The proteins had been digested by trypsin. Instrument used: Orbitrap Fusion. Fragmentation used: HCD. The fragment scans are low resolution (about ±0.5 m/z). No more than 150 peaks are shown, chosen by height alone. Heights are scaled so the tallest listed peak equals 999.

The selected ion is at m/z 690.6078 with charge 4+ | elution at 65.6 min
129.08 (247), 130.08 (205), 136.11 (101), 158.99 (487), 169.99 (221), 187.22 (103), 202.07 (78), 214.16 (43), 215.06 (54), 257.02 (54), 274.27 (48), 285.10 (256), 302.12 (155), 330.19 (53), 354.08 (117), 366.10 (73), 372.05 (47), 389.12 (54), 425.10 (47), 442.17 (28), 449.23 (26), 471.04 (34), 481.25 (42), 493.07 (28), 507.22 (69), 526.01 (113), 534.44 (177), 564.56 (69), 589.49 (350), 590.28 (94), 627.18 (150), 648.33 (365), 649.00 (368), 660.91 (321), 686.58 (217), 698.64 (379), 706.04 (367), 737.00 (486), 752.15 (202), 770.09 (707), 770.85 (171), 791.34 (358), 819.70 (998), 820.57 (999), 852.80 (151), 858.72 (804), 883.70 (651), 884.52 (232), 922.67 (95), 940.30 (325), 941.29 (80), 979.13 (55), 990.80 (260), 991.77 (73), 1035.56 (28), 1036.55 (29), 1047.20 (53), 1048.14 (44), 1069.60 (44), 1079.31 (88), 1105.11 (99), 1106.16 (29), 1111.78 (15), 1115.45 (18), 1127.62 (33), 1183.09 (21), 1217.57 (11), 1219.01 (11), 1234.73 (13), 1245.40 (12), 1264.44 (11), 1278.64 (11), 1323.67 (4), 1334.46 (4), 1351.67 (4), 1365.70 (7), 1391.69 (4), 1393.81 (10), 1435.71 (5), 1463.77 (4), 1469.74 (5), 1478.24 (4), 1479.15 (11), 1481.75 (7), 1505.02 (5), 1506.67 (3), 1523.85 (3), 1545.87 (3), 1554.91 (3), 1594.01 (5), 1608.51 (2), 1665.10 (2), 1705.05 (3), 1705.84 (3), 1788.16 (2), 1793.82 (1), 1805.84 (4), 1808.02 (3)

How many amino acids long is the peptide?
Residues: 25.

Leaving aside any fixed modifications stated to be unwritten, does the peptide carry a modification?
No modification to report.

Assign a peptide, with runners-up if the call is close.
- WDSYDLTIKVQDGGNPPRASSALLR - 99%

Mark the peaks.
imm Y 136.11 | imm W 158.99 | a2+ 274.27 | b2-NH3+ 285.10 | b2+ 302.12 | b3+ 389.12 | y14+++ 471.04 | y10++ 534.44 | y17+++ 589.49 | y18+++ 627.18 | y13++ 648.33 | y19+++ 660.91 | y20+++ 698.64 | y14++ 706.04 | y21+++ 737.00 | y15++ 770.09 | y22+++ 791.34 | y16++ 819.70 | y23+++ 820.57 | y24-H2O+++ or y24-NH3+++ 852.80 | y24+++ 858.72 | y17++ 883.70 | y18++ 940.30 | y19++ 990.80 | y20++ 1047.20

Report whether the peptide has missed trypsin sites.
n = 2; after K9 and R18.

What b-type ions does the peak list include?
b2 and b3.

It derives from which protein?
Protocadherin 1 (Pcdh1, F7BJK1), residues 82 to 106.